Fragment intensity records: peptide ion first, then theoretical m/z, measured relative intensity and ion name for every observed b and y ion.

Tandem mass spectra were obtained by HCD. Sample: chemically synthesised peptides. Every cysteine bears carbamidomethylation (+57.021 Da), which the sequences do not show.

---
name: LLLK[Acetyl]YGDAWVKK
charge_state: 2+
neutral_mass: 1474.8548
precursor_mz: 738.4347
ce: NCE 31
mz_array: [147.113, 227.175, 275.208, 340.259, 374.276, 510.365, 560.355, 568.809, 625.351, 631.393, 681.893, 746.420, 803.441, 916.514, 966.504, 1136.610, 1201.662, 1249.694]
intensity_array: [100, 580, 160, 100, 90, 80, 110, 240, 380, 180, 170, 50, 450, 20, 1000, 470, 20, 380]
ion: ["y1", "b2", "y2", "b3", "y3", "b4", "y4", "y9^2+", "y10^2+", "y5", "y11^2+", "y6", "y7", "b8", "y8", "y9", "b10", "y10"]

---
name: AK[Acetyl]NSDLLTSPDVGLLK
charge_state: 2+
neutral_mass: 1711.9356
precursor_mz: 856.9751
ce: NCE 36
mz_array: [147.113, 242.150, 260.197, 356.193, 373.281, 430.302, 443.225, 529.371, 558.252, 644.398, 671.336, 741.451, 784.420, 828.483, 929.530, 1042.614, 1155.698, 1270.725, 1357.757, 1471.800]
intensity_array: [150, 1000, 240, 230, 130, 610, 60, 590, 110, 70, 60, 730, 30, 410, 490, 310, 120, 70, 70, 70]
ion: ["y1", "b2", "y2", "b3", "y3", "y4", "b4", "y5", "b5", "y6", "b6", "y7", "b7", "y8", "y9", "y10", "y11", "y12", "y13", "y14"]

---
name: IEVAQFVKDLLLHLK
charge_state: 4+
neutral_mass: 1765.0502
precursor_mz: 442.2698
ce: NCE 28
mz_array: [147.113, 199.132, 243.134, 255.674, 260.197, 312.216, 342.202, 368.758, 397.256, 426.271, 451.947, 475.626, 490.319, 508.648, 510.340, 515.782, 539.853, 540.656, 541.298, 551.663, 613.387, 623.424, 677.416, 712.935, 736.508, 762.469, 851.535, 915.530, 979.630, 1030.557, 1078.698, 1143.641, 1225.767]
intensity_array: [50, 20, 420, 30, 90, 40, 30, 40, 160, 20, 50, 150, 150, 330, 320, 40, 120, 20, 10, 30, 470, 210, 380, 1000, 50, 40, 100, 10, 60, 30, 20, 10, 10]
ion: ["y1", "y3^2+", "b2", "y4^2+", "y2", "y5^2+", "b3", "y6^2+", "y3", "y7^2+", "y11^3+", "y12^3+", "y8^2+", "y13^3+", "y4", "b9^2+", "y9^2+", "b14^3+", "b5", "y14^3+", "y10^2+", "y5", "y11^2+", "y12^2+", "y6", "y13^2+", "y7", "b8", "y8", "b9", "y9", "b10", "y10"]

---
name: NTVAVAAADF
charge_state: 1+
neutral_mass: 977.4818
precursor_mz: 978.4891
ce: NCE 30
mz_array: [216.098, 281.113, 315.166, 352.150, 386.203, 485.272, 556.309, 627.346]
intensity_array: [350, 60, 500, 50, 1000, 210, 210, 90]
ion: ["b2", "y2", "b3", "y3", "b4", "b5", "b6", "b7"]

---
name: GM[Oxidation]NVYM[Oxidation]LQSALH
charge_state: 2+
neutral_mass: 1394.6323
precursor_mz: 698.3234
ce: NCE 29
mz_array: [156.077, 205.064, 269.161, 319.107, 340.198, 418.175, 427.230, 489.739, 539.273, 555.289, 581.239, 596.295, 668.373, 815.408, 978.471, 1077.540, 1191.583]
intensity_array: [380, 470, 140, 620, 100, 330, 280, 80, 40, 140, 40, 40, 260, 320, 1000, 100, 200]
ion: ["y1", "b2", "y2", "b3", "y3", "b4", "y4", "y8^2+", "y9^2+", "y5", "b5", "y10^2+", "y6", "y7", "y8", "y9", "y10"]

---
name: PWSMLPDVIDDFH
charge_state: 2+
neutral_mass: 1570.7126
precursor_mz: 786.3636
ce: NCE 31
mz_array: [156.077, 284.139, 303.145, 371.171, 418.172, 502.212, 533.199, 615.296, 957.431, 1269.582]
intensity_array: [1000, 360, 360, 250, 160, 170, 170, 420, 400, 60]
ion: ["y1", "b2", "y2", "b3", "y3", "b4", "y4", "b5", "y8", "b11"]

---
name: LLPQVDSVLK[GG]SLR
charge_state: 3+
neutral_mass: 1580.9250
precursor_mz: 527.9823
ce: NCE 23
mz_array: [227.175, 309.190, 365.732, 375.235, 617.373, 678.386, 730.457, 1130.653]
intensity_array: [150, 10, 20, 20, 20, 1000, 20, 10]
ion: ["b2", "y4^2+", "y5^2+", "y3", "y4", "y11^2+", "y5", "y9"]

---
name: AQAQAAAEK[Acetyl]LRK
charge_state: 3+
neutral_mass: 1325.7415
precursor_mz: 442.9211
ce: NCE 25
mz_array: [147.113, 200.103, 271.140, 393.745, 416.298, 429.264, 464.782, 528.812, 564.330, 586.404, 628.359, 715.446, 786.483, 857.520, 928.557]
intensity_array: [10, 230, 60, 20, 10, 40, 140, 110, 1000, 20, 50, 30, 50, 50, 70]
ion: ["y1", "b2", "b3", "y6^2+", "y3", "y7^2+", "y8^2+", "y9^2+", "y10^2+", "y4", "y11^2+", "y5", "y6", "y7", "y8"]

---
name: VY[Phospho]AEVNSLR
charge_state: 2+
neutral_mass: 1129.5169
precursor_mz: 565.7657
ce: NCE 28
mz_array: [175.119, 288.203, 343.105, 375.235, 414.142, 489.278, 543.185, 588.346, 642.253, 717.389, 788.426, 1031.456]
intensity_array: [70, 30, 610, 60, 160, 260, 160, 270, 40, 250, 1000, 490]
ion: ["y1", "y2", "b2", "y3", "b3", "y4", "b4", "y5", "b5", "y6", "y7", "y8"]

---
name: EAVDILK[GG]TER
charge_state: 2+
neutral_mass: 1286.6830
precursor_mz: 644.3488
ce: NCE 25
mz_array: [175.119, 201.087, 300.155, 304.162, 380.719, 405.209, 415.182, 437.261, 494.775, 528.266, 544.309, 579.828, 641.350, 647.347, 760.431, 873.515, 883.488, 984.536, 988.542, 1087.611, 1113.579]
intensity_array: [90, 380, 130, 110, 30, 410, 220, 100, 150, 180, 410, 80, 90, 750, 1000, 300, 70, 20, 820, 180, 20]
ion: ["y1", "b2", "b3", "y2", "y5^2+", "y3", "b4", "y6^2+", "y7^2+", "b5", "y8^2+", "y9^2+", "b6", "y4", "y5", "y6", "b7", "b8", "y7", "y8", "b9"]

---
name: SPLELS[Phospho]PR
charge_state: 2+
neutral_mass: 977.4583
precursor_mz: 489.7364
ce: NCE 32
mz_array: [175.119, 185.092, 272.172, 298.176, 427.219, 446.220, 681.297, 794.381]
intensity_array: [920, 510, 1000, 220, 130, 260, 150, 320]
ion: ["y1", "b2", "y2", "b3", "b4", "y7^2+", "y5", "y6"]

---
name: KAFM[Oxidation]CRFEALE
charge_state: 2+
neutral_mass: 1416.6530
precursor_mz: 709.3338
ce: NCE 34
mz_array: [148.060, 200.139, 261.145, 332.182, 347.208, 405.691, 479.225, 543.747, 579.265, 635.807, 764.394, 810.375, 924.424, 1071.460, 1086.486, 1157.523, 1218.528, 1289.565]
intensity_array: [875, 469, 625, 62, 187, 94, 94, 906, 1000, 500, 125, 31, 344, 187, 94, 125, 250, 219]
ion: ["y1", "b2", "y2", "y3", "b3", "b6^2+", "b7^2+", "b8^2+", "b9^2+", "b10^2+", "y6", "b6", "y7", "y8", "b8", "b9", "y9", "y10"]

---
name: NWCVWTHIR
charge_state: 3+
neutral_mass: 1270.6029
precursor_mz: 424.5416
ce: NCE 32
mz_array: [175.119, 213.135, 263.658, 288.203, 301.130, 356.698, 406.232, 425.262, 461.160, 486.248, 526.310, 712.389, 811.457, 971.488]
intensity_array: [240, 130, 90, 250, 60, 120, 90, 500, 20, 210, 780, 1000, 200, 90]
ion: ["y1", "y3^2+", "y4^2+", "y2", "b2", "y5^2+", "y6^2+", "y3", "b3", "y7^2+", "y4", "y5", "y6", "y7"]